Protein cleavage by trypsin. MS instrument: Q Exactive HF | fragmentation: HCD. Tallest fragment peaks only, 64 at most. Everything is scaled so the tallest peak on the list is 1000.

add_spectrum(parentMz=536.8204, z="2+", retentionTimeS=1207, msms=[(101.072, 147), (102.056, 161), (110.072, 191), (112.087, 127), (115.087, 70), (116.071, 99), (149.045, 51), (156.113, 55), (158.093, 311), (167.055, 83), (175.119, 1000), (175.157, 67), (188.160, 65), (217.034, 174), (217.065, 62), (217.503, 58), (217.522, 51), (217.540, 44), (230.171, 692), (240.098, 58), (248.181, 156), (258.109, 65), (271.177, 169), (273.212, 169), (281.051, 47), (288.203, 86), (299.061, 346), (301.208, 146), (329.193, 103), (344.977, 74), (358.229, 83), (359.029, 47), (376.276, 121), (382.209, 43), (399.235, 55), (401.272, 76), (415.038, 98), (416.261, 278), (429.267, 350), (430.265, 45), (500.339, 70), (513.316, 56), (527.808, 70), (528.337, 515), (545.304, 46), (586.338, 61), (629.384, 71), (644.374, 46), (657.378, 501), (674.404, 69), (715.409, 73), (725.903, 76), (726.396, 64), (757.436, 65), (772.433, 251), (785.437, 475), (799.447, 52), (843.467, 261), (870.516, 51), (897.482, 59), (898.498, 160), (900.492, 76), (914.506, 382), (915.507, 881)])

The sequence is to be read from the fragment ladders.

Precursor m/z = 536.8204, charge = 2+, neutral mass = 1071.626 Da.

Here is the y series, read from the C-terminus and starting from water plus a proton (19.018):
y1 175.119: +156.101 = R
y2 288.203: +113.084 = L/I
y3 416.261: +128.058 = Q
y4 545.304: +129.043 = E
y5 644.374: +99.070 = V
y6 715.409: +71.035 = A
y7 772.433: +57.024 = G
From: last y ion; to: whole peptide (MH+); difference: 300.20 = A with the terminal +229.16

The b-ion series, read from the N-terminus, with a start of 1.007 (one proton):
b1 301.208: +300.201 = A with the terminal +229.16
b2 358.229: +57.021 = G
b3 429.267: +71.038 = A
b4 528.337: +99.070 = V
b5 657.378: +129.041 = E
b6 785.437: +128.059 = Q
Step from the final b ion to the whole peptide (MH+ - H2O): 269.19 = perhaps L/I + R (order unknown)

The matched sequence, (+229.16)-AGAVEQLR, has a theoretical mass of 1071.624 Da. Note that the steps do not separate L from I.

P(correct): 99%
Assigned peaks:
y(1)	175.119
whole tag	230.171
b(4)	528.337
b(5)	657.378
b(6)	785.437
b(3)	429.267
y(1)-NH3	158.093
y(3)	416.261
y(7)	772.433
y(2)-NH3	271.177
a(1)	273.212
E immonium	102.056
Q immonium	101.072
b(1)	301.208
R-NH3 immonium	112.087
y(2)	288.203
b(2)	358.229
a(3)	401.272
y(6)	715.409
a(5)	629.384
a(4)	500.339
EQ internal	258.109
EQ-H2O internal	240.098
y(3)-NH3	399.235
y(4)	545.304
y(5)	644.374